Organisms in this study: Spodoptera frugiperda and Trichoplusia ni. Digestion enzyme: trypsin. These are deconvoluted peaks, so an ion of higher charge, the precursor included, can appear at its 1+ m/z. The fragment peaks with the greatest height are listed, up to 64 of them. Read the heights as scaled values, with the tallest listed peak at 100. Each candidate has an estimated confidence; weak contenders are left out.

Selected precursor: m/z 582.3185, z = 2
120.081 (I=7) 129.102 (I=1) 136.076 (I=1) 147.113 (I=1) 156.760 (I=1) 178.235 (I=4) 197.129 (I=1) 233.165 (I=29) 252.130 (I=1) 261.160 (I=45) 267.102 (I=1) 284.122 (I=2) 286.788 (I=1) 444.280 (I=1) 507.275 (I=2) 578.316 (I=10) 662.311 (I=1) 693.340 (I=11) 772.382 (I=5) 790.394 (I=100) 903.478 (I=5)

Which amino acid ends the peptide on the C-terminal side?
K (lysine).

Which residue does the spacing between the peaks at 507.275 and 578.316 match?
Spacing 71.041 -> alanine (A), residue mass 71.037.

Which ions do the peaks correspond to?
{"y1 +K": 147.113, "y5": 507.275, "y6 +A": 578.316, "y7 +N[+0.9840]": 693.340, "y8 +P": 790.394, "y9 +I": 903.478, "b2 +FL": 261.160, "y1-H2O": 129.102, "y8-H2O": 772.382, "a2": 233.165, "int PN[+0.9840]A": 284.122, "imm. F": 120.081}

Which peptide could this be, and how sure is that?
FLIPN[+0.9840]ASTATK 0.99

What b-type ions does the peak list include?
b2.

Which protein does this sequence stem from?
TBC1 domain family member 23 (LOC113497550, A0A7E5VX71, Trichoplusia ni), residues 655 to 665.

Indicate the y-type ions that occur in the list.
y1, y5, y6, y7, y8 and y9.

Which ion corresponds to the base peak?
m/z 790.394 represents y8, namely the last 8 residues (PNASTATK), charge 1+.